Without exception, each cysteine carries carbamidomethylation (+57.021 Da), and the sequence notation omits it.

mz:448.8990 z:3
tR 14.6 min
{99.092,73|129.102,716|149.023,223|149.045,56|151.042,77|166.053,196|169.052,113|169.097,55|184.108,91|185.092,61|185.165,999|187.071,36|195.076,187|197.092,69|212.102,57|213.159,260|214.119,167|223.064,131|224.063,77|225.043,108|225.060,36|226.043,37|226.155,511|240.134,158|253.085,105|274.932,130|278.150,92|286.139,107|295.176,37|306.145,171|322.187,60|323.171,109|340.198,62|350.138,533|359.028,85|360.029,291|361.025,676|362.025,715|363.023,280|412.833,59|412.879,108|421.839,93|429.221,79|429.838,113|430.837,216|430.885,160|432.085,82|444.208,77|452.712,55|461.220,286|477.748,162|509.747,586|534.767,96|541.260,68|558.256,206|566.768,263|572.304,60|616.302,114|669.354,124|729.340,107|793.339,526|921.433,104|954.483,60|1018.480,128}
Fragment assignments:
| m/z | ion |
|---|---|
| 166.053 | y1 |
| 185.165 | a2 |
| 213.159 | b2 |
| 253.085 | y2 |
| 286.139 | y3-64 |
| 340.198 | int. NPK |
| 350.138 | y3 |
| 429.221 | y8-64^2 |
| 444.208 | int. KGEE |
| 452.712 | y8-17^2 |
| 461.220 | y8^2 |
| 477.748 | y9-64^2 |
| 509.747 | y9^2 |
| 534.767 | y10-64^2 |
| 541.260 | int. PKGEE |
| 558.256 | y10-17^2 |
| 566.768 | y10^2 |
| 616.302 | y11^2 |
| 669.354 | int. PKGEEK |
| 729.340 | y7-64 |
| 793.339 | y7 |
| 921.433 | y8 |
| 954.483 | y9-64 |
| 1018.480 | y9 |
Rank 1: IVNPKGEEKPSM(+15.99)
Probability correct: 99%
PTMs: oxidation on M12
Chemical formula: C57H97N15O20S
Calculated mass: 1343.6755 Da
Precursor error: -0.2 ppm
Neutral mass: 1343.675 Da
Residues the ladder does not order: G6-K9

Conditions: Origin (species): Homo sapiens. Recorded for this sample: strain: MDA-MB-231; material: conditioned medium (secretome); method: SILAC, Q Exactive. The experiment used HCD for fragmentation.